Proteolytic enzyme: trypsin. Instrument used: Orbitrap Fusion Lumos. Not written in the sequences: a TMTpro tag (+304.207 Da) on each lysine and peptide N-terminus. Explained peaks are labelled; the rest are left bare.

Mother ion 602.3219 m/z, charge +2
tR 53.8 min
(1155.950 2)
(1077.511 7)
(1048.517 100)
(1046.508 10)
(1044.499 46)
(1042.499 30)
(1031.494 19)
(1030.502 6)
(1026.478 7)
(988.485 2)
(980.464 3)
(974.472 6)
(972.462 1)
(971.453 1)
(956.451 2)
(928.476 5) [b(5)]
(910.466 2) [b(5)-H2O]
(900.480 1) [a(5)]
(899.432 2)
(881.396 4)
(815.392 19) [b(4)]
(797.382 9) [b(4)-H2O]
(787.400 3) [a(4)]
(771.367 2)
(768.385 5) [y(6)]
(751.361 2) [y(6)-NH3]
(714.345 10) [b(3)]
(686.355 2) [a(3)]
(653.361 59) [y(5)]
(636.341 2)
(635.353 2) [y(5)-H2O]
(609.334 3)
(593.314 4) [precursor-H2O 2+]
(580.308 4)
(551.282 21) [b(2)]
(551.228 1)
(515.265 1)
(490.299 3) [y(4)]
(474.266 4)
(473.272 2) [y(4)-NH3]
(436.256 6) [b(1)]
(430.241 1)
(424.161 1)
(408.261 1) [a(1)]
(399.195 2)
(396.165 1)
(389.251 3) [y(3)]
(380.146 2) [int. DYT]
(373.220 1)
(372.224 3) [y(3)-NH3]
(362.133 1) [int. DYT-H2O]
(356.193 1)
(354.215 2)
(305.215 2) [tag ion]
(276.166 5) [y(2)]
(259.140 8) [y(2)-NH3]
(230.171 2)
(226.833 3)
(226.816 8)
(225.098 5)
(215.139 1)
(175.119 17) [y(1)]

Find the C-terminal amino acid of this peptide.
Arginine (R).

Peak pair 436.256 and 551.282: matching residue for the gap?
The difference is 115.026, which corresponds to aspartate (D), residue mass 115.027.

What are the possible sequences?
{"MDYTLTR": "confident"}

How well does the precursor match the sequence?
theoretical_mz=602.3218; error=+0.2 ppm.

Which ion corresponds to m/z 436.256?
Assignment for m/z 436.256: b(1), i.e. the first residue (M), charge 1+.